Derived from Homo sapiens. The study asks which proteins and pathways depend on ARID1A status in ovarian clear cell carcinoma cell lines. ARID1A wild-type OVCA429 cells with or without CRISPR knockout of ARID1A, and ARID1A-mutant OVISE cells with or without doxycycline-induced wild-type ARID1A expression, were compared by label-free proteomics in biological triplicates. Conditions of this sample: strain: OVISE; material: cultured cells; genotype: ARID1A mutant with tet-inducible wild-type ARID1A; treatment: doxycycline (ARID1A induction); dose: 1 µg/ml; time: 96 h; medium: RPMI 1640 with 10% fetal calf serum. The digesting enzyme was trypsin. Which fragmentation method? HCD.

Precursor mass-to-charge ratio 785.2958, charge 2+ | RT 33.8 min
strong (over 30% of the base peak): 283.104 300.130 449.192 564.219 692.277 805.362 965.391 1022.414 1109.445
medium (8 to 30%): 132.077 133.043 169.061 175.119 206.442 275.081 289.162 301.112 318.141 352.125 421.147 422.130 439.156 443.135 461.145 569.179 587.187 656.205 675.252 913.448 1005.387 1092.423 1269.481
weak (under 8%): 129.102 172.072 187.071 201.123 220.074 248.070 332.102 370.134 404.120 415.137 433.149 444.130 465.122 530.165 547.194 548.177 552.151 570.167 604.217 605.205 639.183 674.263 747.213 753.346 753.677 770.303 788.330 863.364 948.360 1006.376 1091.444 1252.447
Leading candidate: EGNC[+57.0215]SGC[+57.0215]IQDC[+57.0215]NR (0.99)
Chemical formula: C56H92N22O25S3; Calculated monoisotopic mass: 1568.5766 Da; Error: +0.3 ppm; Intensity explained: 79%; Bonds covered: 11 of 12; From protein: Sperm-associated antigen 1 (SPAG1, Q07617); Neutral mass: 1568.577 Da; Order not fixed by the main ion series: E1-G2
Peaks accounted for: imm(C(cam)) at 133.04; b2-H2O at 169.06; int. GN at 172.07; y1 at 175.12; b2 at 187.07; int. C[+57.0215]S-CO at 220.07; int. C[+57.0215]S at 248.07; int. NC[+57.0215] at 275.08; b3-H2O at 283.10; y2 at 289.16; b3 at 301.11; int. GNC[+57.0215] at 332.10; a4 at 433.15; b4-H2O at 443.14; y3 at 449.19; b4 at 461.15; int. C[+57.0215]SGC[+57.0215] at 465.12; b5-H2O at 530.17; y4-NH3 at 547.19; b5 at 548.18; y4 at 564.22; b6-H2O at 587.19; y5-H2O at 674.26; y5-NH3 at 675.25; y5 at 692.28; b7-H2O at 747.21; y6-NH3 at 788.33; y6 at 805.36; y7-NH3 at 948.36; y7 at 965.39; y8-NH3 at 1005.39; b9 at 1006.38; y8 at 1022.41; y9-H2O at 1091.44; y9-NH3 at 1092.42; y9 at 1109.45; y10-NH3 at 1252.45; y10 at 1269.48